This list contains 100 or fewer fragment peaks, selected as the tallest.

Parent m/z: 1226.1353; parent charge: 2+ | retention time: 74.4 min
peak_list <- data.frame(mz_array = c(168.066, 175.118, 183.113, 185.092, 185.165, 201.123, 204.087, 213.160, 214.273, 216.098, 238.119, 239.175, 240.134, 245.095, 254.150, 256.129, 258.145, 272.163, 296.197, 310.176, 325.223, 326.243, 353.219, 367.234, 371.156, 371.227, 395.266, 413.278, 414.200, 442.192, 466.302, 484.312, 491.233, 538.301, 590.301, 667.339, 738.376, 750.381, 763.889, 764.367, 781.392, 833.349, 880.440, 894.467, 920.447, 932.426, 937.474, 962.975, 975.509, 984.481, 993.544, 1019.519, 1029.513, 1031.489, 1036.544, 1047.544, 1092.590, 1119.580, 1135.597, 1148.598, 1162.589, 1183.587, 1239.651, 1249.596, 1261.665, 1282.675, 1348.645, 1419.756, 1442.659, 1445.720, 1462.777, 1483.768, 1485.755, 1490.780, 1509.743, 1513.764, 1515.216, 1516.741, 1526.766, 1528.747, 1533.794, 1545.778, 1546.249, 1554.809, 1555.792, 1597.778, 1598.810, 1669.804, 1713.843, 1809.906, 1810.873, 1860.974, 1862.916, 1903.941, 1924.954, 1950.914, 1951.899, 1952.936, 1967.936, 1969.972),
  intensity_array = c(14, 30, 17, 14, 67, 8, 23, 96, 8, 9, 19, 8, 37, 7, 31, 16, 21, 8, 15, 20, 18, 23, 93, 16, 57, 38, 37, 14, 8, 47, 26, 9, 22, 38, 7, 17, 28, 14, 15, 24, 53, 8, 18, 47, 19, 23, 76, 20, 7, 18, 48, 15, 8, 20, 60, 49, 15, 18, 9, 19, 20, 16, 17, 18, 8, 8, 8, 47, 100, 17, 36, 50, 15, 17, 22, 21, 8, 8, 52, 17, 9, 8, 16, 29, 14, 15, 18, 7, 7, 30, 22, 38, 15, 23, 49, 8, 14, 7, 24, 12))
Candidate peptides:
  VIISAPSADAPM(+15.99)FVVGVNEGK(+43.01)YK	90%
Modifications: oxidation on M12 and carbamylation on K21 | Precursor mass error: +1.8 ppm | Bond coverage: 15 of 22 | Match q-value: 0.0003 | Species: Dreissena polymorpha | Observed mass: 2450.256 Da
Identified fragments: 213.160 [b2], 937.474 [y8], 185.165 [a2], 1036.544 [y9], 371.156 [int PSAD], 781.392 [y6], 1526.766 [y13], 442.192 [int PSADA], 538.301 [y4], 395.266 [b4-H2O], 1462.777 [y13-CH4SO], 466.302 [b5-H2O], 764.367 [y6-NH3], 1967.936 [y18], 326.243 [b3], 1509.743 [y13-NH3], 491.233 [int PM(+15.99)FV], 310.176 [y2], 238.119 [int SAP-H2O], 920.447 [y8-NH3], 984.481 [y18++], 880.440 [y7], 667.339 [y5], 256.129 [int SAP], 1019.519 [y9-NH3], 763.889 [y13++], 1597.778 [y14], 413.278 [b4], 484.312 [b5], 1135.597 [y10], 1282.675 [y11], 1950.914 [y18-NH3], 590.301 [int PM(+15.99)FVV]

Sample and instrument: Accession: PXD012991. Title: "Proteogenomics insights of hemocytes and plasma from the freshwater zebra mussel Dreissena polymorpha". The sample is from Dreissena polymorpha. Digestion of the proteins employed trypsin. MS used: Q Exactive.